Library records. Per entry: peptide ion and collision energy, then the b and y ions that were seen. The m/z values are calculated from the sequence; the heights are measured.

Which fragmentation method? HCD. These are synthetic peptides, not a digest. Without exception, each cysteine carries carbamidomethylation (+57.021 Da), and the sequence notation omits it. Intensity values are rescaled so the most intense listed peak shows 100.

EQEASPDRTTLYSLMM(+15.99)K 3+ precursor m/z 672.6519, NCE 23
147.1128 2 y1
258.1085 14 b2
294.1482 4 y2
387.1510 5 b3
394.6877 11 y6++
425.1887 5 y3
451.2297 4 y7++
538.2728 7 y4
558.2518 2 b10++
625.3048 21 y5
687.8414 2 y11++
736.3678 100 y12++
779.8839 68 y13++
788.3681 32 y6
815.4024 53 y14++
879.9237 60 y15++
901.4521 14 y7
1002.4999 2 y8

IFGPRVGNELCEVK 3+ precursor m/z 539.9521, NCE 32
147.1128 19 y1
246.1812 17 y2
261.1598 10 b2
268.1309 1 y4++
318.1812 2 b3
324.6729 1 y5++
375.2238 4 y3
485.7589 2 b9++
535.2545 8 y4
648.3385 4 y5
650.8375 9 y11++
679.3483 100 y12++
727.4250 1 b7
736.3718 1 b13++
752.8824 66 y13++
777.3811 1 y6
841.4679 1 b8
891.4241 1 y7
948.4455 1 y8
970.5105 6 b9
1047.5139 1 y9
1083.5946 1 b10

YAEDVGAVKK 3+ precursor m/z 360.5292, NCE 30
147.1128 22 y1
187.6417 3 y3++
223.1603 6 y4++
235.1077 38 b2
251.6710 13 y5++
275.2078 54 y2
301.2052 12 y6++
358.7187 6 y7++
364.1503 7 b3
374.2762 24 y3
423.2400 5 y8++
445.3133 20 y4
458.7585 8 y9++
479.1772 21 b4
502.3347 100 y5
578.2457 1 b5
601.4032 27 y6
635.2672 1 b6
716.4301 44 y7
845.4727 6 y8

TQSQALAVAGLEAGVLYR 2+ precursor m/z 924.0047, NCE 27
175.1190 4 y1
230.1135 16 b2
317.1456 5 b3
338.1823 6 y2
445.2041 4 b4
451.2664 10 y3
516.2413 16 b5
550.3348 1 y4
607.3562 11 y5
629.3253 8 b6
678.3933 16 y6
700.3624 15 b7
799.4308 11 b8
807.4359 17 y7
870.4680 8 b9
920.5200 11 y8
927.4894 2 b10
977.5414 76 y9
1040.5735 1 b11
1048.5786 100 y10
1147.6470 67 y11
1169.6161 1 b12
1218.6841 76 y12
1331.7682 36 y13
1402.8053 22 y14
1530.8639 5 y15
1617.8959 16 y16

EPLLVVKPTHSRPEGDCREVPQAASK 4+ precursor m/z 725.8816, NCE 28
147.1128 5 y1
227.1026 2 b2
234.1448 9 y2
305.1819 2 y3
340.1867 6 b3
376.2191 1 y4
453.2699 9 b12+++
453.2708 9 b4
552.3392 7 b5
573.2902 100 y10++
601.3304 2 y6
651.4076 3 b6
659.3145 2 y12++
708.0080 20 y19+++
750.7063 22 y20+++
772.3621 2 y14++
783.7291 42 y21+++
816.7520 36 y22+++
829.4414 1 y8
842.4359 1 b22+++
854.4466 15 y23+++
866.1149 1 b23+++
878.4730 23 b16++
889.7939 4 b24+++
892.1413 6 y24+++
918.8046 4 b25+++
1061.5083 4 y19++
1125.5558 1 y20++

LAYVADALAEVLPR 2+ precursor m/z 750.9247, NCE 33
175.1190 5 y1
185.1284 24 b2
272.1717 29 y2
348.1918 55 b3
385.2558 16 y3
447.2602 7 b4
484.3242 14 y4
518.2973 3 b5
613.3668 19 y5
633.3243 4 b6
684.4039 46 y6
704.3614 5 b7
797.4880 31 y7
817.4454 2 b8
868.5251 35 y8
888.4825 1 b9
983.5520 53 y9
1017.5251 1 b10
1054.5891 100 y10
1153.6576 31 y11
1316.7208 10 y12
1387.7579 2 y13

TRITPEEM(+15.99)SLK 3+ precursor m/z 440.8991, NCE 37
129.5817 1 b2++
147.1128 28 y1
186.1237 1 b3++
236.6475 14 b4++
258.1561 76 b2
260.1969 14 y2
285.1739 4 b5++
312.1571 1 y5++
347.2289 20 y3
349.6952 1 b6++
371.2401 37 b3
425.2048 7 y7++
472.2878 100 b4
494.2643 12 y4
623.3069 14 y5
698.3832 9 b6
752.3495 8 y6
827.4258 2 b7
849.4022 3 y7

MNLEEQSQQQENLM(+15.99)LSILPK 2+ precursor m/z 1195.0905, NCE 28
147.1128 7 y1
244.1656 100 y2
246.0907 21 b2
357.2496 65 y3
359.1747 20 b3
488.2173 22 b4
557.3657 40 y5
617.2599 11 b5
670.4498 20 y6
745.3185 20 b6
817.4852 24 y7
832.3505 6 b7
930.5693 8 y8
960.4091 8 b8
1044.6122 19 y9
1088.4677 20 b9
1173.6548 25 y10
1301.7134 26 y11
1429.7720 9 y12
1557.8304 7 y13
1644.8625 10 y14